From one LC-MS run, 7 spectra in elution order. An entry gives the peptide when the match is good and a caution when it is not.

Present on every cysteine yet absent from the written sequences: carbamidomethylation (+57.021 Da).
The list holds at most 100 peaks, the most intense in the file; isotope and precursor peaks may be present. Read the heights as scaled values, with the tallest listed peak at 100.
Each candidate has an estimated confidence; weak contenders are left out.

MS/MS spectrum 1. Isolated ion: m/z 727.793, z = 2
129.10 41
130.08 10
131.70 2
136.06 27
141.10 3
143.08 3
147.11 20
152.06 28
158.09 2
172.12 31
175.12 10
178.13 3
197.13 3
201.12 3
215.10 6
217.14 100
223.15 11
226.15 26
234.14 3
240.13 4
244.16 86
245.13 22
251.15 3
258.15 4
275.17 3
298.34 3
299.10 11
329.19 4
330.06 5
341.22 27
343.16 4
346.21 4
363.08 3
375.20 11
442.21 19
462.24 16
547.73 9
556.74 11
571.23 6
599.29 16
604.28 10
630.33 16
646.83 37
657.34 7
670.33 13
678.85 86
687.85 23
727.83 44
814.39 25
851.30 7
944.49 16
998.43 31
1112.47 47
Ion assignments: 147.11 -> y1+ +K; 244.16 -> y2+ +P; 375.20 -> y3+ +M; 462.24 -> y4+ +S; 599.29 -> y5+ +H; 670.33 -> y6+ +A; 814.39 -> y8+ +GS; 245.13 -> b2+ +ML; 129.10 -> y1-H2O+; 130.08 -> y1-NH3+; 226.15 -> y2-H2O+; 442.21 -> y9-H3PO4++; 998.43 -> y10-H3PO4+; 1112.47 -> y11-H3PO4+; 556.74 -> y11-H3PO4++; 217.14 -> a2+; 343.16 -> int(LND)
Proposed peptide: MLNDS[Phospho]GSAHSMPK (confidence 99%)

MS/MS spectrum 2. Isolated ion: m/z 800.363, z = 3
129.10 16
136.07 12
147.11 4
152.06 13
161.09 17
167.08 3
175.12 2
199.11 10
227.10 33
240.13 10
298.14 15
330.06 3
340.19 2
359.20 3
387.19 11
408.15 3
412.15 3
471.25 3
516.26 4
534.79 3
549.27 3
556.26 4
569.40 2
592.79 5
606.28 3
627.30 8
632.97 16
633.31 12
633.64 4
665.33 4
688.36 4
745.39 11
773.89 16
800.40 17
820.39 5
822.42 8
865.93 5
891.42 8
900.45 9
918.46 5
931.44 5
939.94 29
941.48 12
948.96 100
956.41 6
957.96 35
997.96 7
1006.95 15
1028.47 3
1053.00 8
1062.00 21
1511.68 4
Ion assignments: 161.09 -> y2+ +AA; 387.19 -> y4+ +PE; 941.48 -> b8+; 471.25 -> b8++; 688.36 -> b12++; 745.39 -> b13++ +N; 773.89 -> b14++ +G; 822.42 -> b15++ +P; 865.93 -> b16++ +S; 1006.95 -> b18++ +S[Phospho]D; 240.13 -> b2-H2O+; 900.45 -> b17-H3PO4++; 957.96 -> b18-H3PO4++; 997.96 -> b18-H2O++; 298.14 -> int(PEA); 340.19 -> int(PEL); 549.27 -> int(PSHLN); 556.26 -> int(PELSE)
Proposed peptide: KEKPELSEPSHLNGPSS[Phospho]DPEAA (confidence 70%); or KEKPELSEPSHLNGPS[Phospho]SDPEAA (confidence 15%)

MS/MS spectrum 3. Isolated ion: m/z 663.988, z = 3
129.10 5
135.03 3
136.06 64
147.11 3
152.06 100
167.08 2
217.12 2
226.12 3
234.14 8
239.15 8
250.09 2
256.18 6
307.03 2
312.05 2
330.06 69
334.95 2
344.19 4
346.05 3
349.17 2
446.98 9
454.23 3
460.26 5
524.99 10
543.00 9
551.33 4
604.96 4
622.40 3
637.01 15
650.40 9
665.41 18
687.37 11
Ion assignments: 147.11 -> y1+ +K; 234.14 -> y2+ +S; 349.17 -> y3+ +D; 687.37 -> y6+ +PQL; 344.19 -> y6++; 256.18 -> b2+ +VR; 551.33 -> b5+ +PPT; 650.40 -> b6+ +V; 129.10 -> y1-H2O+; 217.12 -> y2-NH3+; 239.15 -> b2-NH3+; 622.40 -> a6+
Proposed peptide: VRPPTVMS[Phospho]PSGNPQLDSK (confidence 75%); or VRPPTVMSPS[Phospho]GNPQLDSK (confidence 10%)

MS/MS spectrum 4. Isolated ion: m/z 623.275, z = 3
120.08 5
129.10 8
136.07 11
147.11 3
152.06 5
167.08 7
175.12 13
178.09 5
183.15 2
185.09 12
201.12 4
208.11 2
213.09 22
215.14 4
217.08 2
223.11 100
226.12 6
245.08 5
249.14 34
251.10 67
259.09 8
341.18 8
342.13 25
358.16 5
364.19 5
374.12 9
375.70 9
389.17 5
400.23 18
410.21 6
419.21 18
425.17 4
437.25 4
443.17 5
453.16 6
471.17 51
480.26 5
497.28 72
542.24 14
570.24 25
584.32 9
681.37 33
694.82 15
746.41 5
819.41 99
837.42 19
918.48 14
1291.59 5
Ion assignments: 175.12 -> y1+ +R; 400.23 -> y3+ +PQ; 497.28 -> y4+ +P; 249.14 -> y4++; 584.32 -> y5+ +S; 681.37 -> y6+ +P; 341.18 -> y6++; 251.10 -> b2+ +SY; 364.19 -> b3+ +I; 480.26 -> y4-NH3+; 375.70 -> y7-H3PO4++; 837.42 -> y8-H3PO4+; 419.21 -> y8-H3PO4++; 223.11 -> a2+; 167.08 -> int(PS-H2O); 185.09 -> int(PS); 213.09 -> int(PD); 217.08 -> int(DE-CO); 226.12 -> int(PQ); 245.08 -> int(DE); 259.09 -> int(EE); 342.13 -> int(PDE); 358.16 -> int(EEV); 374.12 -> int(DEE); 471.17 -> int(PDEE); 570.24 -> int(PDEEV); 136.07 -> Imm-Y
Proposed peptide: SYIPDEEVSS[Phospho]PSPPQR (confidence 95%)

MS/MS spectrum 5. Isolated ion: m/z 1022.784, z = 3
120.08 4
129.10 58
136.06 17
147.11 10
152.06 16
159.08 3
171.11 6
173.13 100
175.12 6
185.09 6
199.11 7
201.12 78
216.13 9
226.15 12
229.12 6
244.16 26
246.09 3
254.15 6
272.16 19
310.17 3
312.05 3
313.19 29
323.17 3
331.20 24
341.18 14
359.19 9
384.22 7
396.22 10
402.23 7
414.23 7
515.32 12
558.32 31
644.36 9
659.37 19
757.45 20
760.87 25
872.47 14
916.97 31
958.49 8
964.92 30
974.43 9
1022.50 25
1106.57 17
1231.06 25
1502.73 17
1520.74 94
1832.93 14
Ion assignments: 147.11 -> y1+ +K; 244.16 -> y2+ +P; 331.20 -> y3+ +S; 402.23 -> y4+ +A; 515.32 -> y5+ +L; 644.36 -> y6+ +E; 757.45 -> y7+ +L; 872.47 -> y8+ +D; 1106.57 -> y10+ +SF; 1520.74 -> y14+; 760.87 -> y14++; 1832.93 -> y17+ +PSK; 916.97 -> y17++; 201.12 -> b2+ +SL; 272.16 -> b3+ +A; 359.19 -> b4+ +S; 129.10 -> y1-H2O+; 313.19 -> y3-H2O+; 384.22 -> y4-H2O+; 1502.73 -> y14-H2O+; 958.49 -> y18-H3PO4++; 254.15 -> b3-H2O+; 341.18 -> b4-H2O+; 173.13 -> a2+; 159.08 -> int(AS); 171.11 -> int(PT-CO); 185.09 -> int(PS); 199.11 -> int(PT); 216.13 -> int(SK); 229.12 -> int(DL); 246.09 -> int(MN); 414.23 -> int(SKPT); 120.08 -> Imm-F
Proposed peptide: SLASMNSDCST[Phospho]PSKPTSESFDLELASPK (confidence 80%); or SLASMNS[Phospho]DCSTPSKPTSESFDLELASPK (confidence 10%); or SLASMNSDCS[Phospho]TPSKPTSESFDLELASPK (confidence 5%)

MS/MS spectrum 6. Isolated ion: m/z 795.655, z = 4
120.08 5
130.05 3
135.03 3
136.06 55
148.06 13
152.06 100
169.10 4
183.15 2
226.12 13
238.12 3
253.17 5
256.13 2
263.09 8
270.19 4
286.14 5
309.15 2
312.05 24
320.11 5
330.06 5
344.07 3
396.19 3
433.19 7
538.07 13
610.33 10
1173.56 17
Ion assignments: 148.06 -> y1+ +E; 263.09 -> y2+ +D; 320.11 -> y3+ +G; 433.19 -> y4+ +L; 270.19 -> b2+ +IR; 1173.56 -> b11+; 130.05 -> y1-H2O+; 253.17 -> b2-NH3+; 610.33 -> b6-H3PO4+; 238.12 -> int(PAS-H2O); 256.13 -> int(PAS); 286.14 -> int(LGD)
Proposed peptide: IRPSSS[Phospho]PPTVAPASASLPQPILSNQGILGDE (confidence 35%); or IRPS[Phospho]SSPPTVAPASASLPQPILSNQGILGDE (confidence 10%); or IRPSS[Phospho]SPPTVAPASASLPQPILSNQGILGDE (confidence 10%)

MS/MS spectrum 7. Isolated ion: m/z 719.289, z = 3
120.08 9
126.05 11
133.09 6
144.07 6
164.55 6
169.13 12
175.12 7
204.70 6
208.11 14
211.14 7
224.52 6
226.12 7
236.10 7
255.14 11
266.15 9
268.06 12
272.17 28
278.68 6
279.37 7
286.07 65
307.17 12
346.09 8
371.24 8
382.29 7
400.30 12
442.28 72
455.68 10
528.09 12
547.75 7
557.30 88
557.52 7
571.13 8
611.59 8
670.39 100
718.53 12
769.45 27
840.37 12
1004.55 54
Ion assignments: 175.12 -> y1+ +R; 272.17 -> y2+ +P; 371.24 -> y3+ +V; 442.28 -> y4+ +A; 557.30 -> y5+ +D; 670.39 -> y6+ +L; 769.45 -> y7+ +V; 255.14 -> y2-NH3+
Proposed peptide: AGMSSNQS[Phospho]IS[Phospho]S[Phospho]PVLDAVPR (confidence 20%); or AGMS[Phospho]SNQSIS[Phospho]S[Phospho]PVLDAVPR (confidence 15%); or AGMSS[Phospho]NQSIS[Phospho]S[Phospho]PVLDAVPR (confidence 15%); or AGMS[Phospho]SNQS[Phospho]ISS[Phospho]PVLDAVPR (confidence 10%)

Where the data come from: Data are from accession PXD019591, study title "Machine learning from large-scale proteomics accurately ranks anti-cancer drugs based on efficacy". Sample from Homo sapiens. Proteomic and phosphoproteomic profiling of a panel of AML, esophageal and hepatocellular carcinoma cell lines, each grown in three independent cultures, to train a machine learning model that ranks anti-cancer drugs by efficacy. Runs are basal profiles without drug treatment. Sample conditions: material: cancer cell line. Proteolysis: trypsin. Data acquired on Q Exactive Plus.